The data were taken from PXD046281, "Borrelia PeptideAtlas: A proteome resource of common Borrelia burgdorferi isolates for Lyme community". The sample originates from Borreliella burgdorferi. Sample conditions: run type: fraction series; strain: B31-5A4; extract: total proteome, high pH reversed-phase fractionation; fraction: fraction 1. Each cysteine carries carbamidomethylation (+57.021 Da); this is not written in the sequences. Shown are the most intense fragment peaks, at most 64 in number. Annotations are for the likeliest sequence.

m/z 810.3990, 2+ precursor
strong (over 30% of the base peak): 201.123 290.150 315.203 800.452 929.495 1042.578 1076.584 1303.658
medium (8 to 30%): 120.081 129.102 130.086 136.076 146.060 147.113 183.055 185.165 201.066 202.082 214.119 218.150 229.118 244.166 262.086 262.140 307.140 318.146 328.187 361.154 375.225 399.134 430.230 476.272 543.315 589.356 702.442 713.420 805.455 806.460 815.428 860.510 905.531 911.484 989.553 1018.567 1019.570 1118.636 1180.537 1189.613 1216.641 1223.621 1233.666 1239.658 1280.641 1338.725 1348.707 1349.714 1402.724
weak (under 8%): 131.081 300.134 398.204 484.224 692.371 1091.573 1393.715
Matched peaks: -
Proposed sequence: unidentified
Neutral mass: 1618.783 Da